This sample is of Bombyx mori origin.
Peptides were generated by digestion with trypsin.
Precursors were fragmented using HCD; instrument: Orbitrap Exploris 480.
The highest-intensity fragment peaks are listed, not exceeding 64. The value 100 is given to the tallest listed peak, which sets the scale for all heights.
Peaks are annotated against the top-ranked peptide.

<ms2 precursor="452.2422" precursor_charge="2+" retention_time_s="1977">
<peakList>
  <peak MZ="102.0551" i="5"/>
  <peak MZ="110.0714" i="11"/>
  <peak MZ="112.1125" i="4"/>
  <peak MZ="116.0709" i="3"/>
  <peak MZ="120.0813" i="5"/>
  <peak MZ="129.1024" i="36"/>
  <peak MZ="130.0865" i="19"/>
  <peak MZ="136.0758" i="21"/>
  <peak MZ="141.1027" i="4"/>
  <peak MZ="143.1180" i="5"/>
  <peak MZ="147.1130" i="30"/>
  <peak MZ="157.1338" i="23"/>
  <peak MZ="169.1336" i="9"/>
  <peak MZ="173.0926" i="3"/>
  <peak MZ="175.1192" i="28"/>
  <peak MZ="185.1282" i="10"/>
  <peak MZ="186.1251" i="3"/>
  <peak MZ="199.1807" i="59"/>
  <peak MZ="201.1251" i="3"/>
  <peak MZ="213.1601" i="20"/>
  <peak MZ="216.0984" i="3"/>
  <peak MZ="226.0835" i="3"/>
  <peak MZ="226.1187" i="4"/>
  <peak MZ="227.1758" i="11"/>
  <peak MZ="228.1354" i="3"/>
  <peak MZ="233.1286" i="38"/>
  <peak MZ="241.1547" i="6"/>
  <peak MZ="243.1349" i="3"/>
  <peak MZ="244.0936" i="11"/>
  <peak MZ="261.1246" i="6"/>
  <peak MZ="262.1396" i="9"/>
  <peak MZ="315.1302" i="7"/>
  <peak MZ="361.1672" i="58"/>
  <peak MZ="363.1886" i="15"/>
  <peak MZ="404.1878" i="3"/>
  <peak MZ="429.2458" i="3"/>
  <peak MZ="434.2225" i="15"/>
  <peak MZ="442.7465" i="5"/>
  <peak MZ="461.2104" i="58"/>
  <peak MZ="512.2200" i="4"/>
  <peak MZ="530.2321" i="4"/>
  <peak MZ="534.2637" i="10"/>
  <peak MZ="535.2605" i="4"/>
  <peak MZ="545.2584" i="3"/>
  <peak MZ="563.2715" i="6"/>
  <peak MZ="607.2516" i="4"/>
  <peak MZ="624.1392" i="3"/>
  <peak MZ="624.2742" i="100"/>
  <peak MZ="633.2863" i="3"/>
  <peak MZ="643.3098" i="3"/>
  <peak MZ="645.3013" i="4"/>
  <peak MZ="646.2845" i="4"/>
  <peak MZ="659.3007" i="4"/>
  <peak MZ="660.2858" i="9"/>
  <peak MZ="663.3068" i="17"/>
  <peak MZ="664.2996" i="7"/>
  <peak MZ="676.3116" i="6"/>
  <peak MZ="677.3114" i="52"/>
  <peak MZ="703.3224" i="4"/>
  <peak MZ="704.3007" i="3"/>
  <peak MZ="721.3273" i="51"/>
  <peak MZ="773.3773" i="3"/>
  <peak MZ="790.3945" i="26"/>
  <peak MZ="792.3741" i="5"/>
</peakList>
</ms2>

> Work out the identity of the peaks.
- 102.06: imm(E)
- 129.10: y1-H2O
- 130.09: y1-NH3
- 147.11: y1
- 199.18: a2
- 227.18: b2
- 262.14: y2
- 315.13: int NEA
- 363.19: y3
- 434.22: y4
- 545.26: y5-H2O
- 563.27: y5
- 659.30: y6-H2O
- 660.29: y6-NH3
- 677.31: y6
- 790.39: y7

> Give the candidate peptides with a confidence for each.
{"LLNEATDK": "99%"}